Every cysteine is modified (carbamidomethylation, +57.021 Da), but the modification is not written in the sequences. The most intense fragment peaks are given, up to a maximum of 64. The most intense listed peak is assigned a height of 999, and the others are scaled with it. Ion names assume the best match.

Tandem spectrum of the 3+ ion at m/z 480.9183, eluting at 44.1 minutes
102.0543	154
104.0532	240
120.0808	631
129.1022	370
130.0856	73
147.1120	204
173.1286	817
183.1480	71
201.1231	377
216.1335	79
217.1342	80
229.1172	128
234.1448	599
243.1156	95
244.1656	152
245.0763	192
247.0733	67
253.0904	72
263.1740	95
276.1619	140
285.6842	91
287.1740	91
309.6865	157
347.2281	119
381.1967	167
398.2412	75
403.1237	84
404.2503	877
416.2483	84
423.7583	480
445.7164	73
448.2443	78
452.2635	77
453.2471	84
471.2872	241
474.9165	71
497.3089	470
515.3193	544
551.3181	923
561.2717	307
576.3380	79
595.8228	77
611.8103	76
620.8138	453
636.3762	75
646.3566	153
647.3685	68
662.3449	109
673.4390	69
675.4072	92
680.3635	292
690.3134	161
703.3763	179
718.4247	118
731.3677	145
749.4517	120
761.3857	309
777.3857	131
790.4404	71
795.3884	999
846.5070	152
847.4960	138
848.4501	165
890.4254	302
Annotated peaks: y1 (147.1120) | y2 (234.1448) | y3 (347.2281) | y4 (404.2503) | y5 (551.3181) | y5(2+) (276.1619) | y6 (680.3635) | y7 (795.3884) | y11(2+) (620.8138) | b2 (201.1231) | b4 (416.2483) | b5 (515.3193) | b6 (646.3566) | b7 (761.3857) | b7(2+) (381.1967) | b8 (890.4254) | b8(2+) (445.7164) | y1-H2O (129.1022) | y1-NH3 (130.0856) | y2-H2O (216.1335) | y6-H2O (662.3449) | y7-H2O (777.3857) | y11-H2O(2+) (611.8103) | b4-H2O (398.2412) | b5-H2O (497.3089) | a2 (173.1286) | prec-H2O(3+) (474.9165) | internal DE (245.0763) | internal MD (247.0733) | imm(E) (102.0543) | imm(M) (104.0532) | imm(F) (120.0808)
First choice: SLKSVMDEFGISK
Estimated probability: 99%
Precursor mass error: +0.0 ppm | Measured neutral mass: 1439.733 Da | Order not fixed by the main ion series: S1-L2, K3-S4

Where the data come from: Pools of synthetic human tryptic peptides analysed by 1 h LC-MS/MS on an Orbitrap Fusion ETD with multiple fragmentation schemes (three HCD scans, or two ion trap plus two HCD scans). Sample conditions: run type: standard. Spectra were acquired by HCD fragmentation. The peptides are synthetic standards.